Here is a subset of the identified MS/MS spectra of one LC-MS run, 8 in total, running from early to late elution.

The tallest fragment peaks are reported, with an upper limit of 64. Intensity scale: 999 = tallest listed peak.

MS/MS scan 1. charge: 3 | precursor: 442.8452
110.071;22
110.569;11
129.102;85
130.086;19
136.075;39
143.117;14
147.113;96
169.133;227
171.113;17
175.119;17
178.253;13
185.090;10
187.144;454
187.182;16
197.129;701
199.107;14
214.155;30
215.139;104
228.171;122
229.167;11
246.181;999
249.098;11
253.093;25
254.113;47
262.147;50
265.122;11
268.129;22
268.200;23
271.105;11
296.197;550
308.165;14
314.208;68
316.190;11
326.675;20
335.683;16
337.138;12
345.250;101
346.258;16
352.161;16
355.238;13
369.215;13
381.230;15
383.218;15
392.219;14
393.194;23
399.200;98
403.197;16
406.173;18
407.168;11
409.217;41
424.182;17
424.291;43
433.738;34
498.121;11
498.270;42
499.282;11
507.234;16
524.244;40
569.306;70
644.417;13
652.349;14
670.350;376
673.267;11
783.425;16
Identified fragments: {"175.119": "y1", "262.147": "y2", "393.194": "y3", "507.234": "y4", "673.267": "b5", "337.138": "b5++", "271.105": "b4-NH3++", "265.122": "a2", "110.071": "imm H", "136.075": "imm Y"}
Proposed peptides:
#1 YEHQDM(ox)NMSR | strong, 90%
Likely interfering peptide: TLTAVHDK, charge 2, m/z 442.75; its peaks: y1 147.113, b2 215.139, b3 316.190, y3 399.200, y4 498.270, y5 569.306, y6 670.350

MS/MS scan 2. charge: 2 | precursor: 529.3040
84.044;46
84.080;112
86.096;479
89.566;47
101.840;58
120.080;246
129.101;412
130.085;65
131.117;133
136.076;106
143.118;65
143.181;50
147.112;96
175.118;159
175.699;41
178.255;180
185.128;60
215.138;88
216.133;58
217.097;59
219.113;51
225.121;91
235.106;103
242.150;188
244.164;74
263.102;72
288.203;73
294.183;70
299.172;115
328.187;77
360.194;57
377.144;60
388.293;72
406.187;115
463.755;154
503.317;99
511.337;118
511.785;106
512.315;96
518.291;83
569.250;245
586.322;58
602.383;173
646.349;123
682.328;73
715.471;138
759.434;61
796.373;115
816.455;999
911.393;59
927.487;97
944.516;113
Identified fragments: {"175.118": "y1", "288.203": "y2", "518.291": "y4", "646.349": "y5", "759.434": "y6", "816.455": "y7", "944.516": "y8", "242.150": "b2", "299.172": "b3", "927.487": "y8-NH3", "463.755": "y8-H2O++", "225.121": "b2-NH3", "215.138": "internal TI", "84.044": "imm E-H2O", "86.096": "imm L/I"}
Proposed peptides:
#1 IQGLQETIR | very strong, 99%

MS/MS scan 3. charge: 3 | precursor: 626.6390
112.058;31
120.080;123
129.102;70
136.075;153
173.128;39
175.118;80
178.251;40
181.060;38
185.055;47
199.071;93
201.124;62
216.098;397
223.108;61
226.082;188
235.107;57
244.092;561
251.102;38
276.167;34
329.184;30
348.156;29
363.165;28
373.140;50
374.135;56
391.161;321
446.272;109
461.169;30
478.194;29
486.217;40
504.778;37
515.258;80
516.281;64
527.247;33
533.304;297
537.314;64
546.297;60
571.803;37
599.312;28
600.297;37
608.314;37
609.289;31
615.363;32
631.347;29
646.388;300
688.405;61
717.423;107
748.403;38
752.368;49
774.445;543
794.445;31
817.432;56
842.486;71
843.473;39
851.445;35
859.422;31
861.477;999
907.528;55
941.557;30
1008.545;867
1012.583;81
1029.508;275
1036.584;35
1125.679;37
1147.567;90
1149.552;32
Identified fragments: {"175.118": "y1", "631.347": "y5", "817.432": "y6", "1029.508": "y8", "515.258": "y8++", "571.803": "y9++", "251.102": "b2", "223.108": "a2", "136.075": "imm Y"}
Proposed peptides:
#1 YSLDEQLPDWNDVKR | strong, 90%

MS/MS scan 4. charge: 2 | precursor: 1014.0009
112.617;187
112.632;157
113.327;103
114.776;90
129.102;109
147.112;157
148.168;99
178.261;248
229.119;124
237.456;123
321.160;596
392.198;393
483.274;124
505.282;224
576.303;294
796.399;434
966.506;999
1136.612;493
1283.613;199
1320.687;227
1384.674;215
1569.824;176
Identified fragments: {"147.112": "y1", "321.160": "y2", "392.198": "y3", "505.282": "y4", "796.399": "y7", "966.506": "y9", "1136.612": "y11", "1384.674": "y13", "229.119": "b2", "129.102": "y1-H2O"}
Proposed peptides:
#1 LDAGTNATM[+15.9949]GIGLGYALAC[+71.0371]K | strong, 90%

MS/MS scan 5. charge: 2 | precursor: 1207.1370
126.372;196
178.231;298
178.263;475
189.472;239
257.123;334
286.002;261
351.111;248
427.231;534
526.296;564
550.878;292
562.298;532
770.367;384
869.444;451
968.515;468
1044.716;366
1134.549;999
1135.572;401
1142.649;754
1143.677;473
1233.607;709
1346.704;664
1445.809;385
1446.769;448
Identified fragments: {"562.298": "y5", "1134.549": "y10", "1233.607": "y11", "1346.704": "y12", "427.231": "b4", "526.296": "b5", "869.444": "b8", "968.515": "b9", "257.123": "internal QQ"}
Proposed peptides:
#1 VAQQVVDEVVLVNTDEIC[+71.0371]AAVK | strong, 90%

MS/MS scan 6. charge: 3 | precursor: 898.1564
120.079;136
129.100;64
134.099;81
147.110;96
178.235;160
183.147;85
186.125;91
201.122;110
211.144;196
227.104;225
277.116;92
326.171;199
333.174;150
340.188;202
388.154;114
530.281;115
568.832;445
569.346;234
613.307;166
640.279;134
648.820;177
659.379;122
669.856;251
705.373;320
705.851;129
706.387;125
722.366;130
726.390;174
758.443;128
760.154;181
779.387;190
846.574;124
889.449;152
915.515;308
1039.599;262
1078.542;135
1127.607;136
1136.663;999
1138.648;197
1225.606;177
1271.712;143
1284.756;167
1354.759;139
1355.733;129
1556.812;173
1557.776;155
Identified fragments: {"147.110": "y1", "333.174": "y3", "659.379": "y6", "758.443": "y7", "1039.599": "y10", "1136.663": "y11", "568.832": "y11++", "1354.759": "y13", "1127.607": "y20++", "211.144": "b2", "340.188": "b3", "613.307": "b5", "726.390": "b6", "669.856": "b11++", "705.373": "b12++", "1556.812": "b13", "183.147": "a2", "227.104": "internal PE", "326.171": "internal PEV", "120.079": "imm F"}
Proposed peptides:
#1 LPEVC[+71.0371]ILYAHQAFPPAIVNLVADK | strong, 90%

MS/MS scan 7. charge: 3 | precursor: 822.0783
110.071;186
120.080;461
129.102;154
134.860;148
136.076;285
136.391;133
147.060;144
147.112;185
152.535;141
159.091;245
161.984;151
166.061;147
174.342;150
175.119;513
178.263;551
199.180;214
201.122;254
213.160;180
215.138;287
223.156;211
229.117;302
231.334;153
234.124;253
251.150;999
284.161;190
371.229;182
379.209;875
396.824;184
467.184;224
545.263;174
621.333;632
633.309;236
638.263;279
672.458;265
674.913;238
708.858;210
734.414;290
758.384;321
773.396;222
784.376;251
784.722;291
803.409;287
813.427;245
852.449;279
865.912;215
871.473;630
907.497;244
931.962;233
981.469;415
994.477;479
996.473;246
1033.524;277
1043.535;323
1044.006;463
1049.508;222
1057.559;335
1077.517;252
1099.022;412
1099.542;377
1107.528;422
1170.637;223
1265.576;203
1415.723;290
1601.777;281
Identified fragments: {"175.119": "y1", "621.333": "y5", "734.414": "y6", "871.473": "y7", "1057.559": "y8", "1170.637": "y9", "1415.723": "y11", "1601.777": "y13", "1107.528": "y19++", "784.376": "y20+++", "251.150": "b2", "379.209": "b3", "1049.508": "b10", "865.912": "b15++", "1099.022": "y19-NH3++", "223.156": "a2", "110.071": "imm H", "120.080": "imm F", "159.091": "imm W"}
Proposed peptides:
#1 LHQVGNDVADC[+71.0371]ALWHILEGFR | strong, 90%

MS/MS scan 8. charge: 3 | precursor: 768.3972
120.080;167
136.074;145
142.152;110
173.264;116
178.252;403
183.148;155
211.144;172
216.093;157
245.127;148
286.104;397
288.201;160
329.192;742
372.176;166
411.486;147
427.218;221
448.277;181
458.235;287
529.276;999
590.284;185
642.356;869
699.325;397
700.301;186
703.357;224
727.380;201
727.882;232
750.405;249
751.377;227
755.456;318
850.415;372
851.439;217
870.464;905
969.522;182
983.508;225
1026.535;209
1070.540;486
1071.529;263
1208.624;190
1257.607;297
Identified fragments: {"329.192": "y3", "458.235": "y4", "529.276": "y5", "642.356": "y6", "870.464": "y8", "969.522": "y9", "1257.607": "y12", "727.380": "y14++", "703.357": "b6", "427.218": "y8-NH3++", "245.127": "internal FP", "372.176": "internal LEE", "120.080": "imm F", "727.882": "y14++ M+1"}
Proposed peptides:
#1 LALEEFFPVGC[+71.0371]GVDIIAEPGR | strong, 90%

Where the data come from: Yeast (Saccharomyces cerevisiae) strains expressing HA-tagged Tom40 or a Tom40-18 variant were compared with a pdr5-deletion strain carrying the empty p426-ADH vector, four replicates each. The design likely probes proteins associated with the mitochondrial outer membrane translocase Tom40. Experimental condition: organism: Saccharomyces cerevisiae. enzyme=trypsin. MS/MS fragmentation: HCD.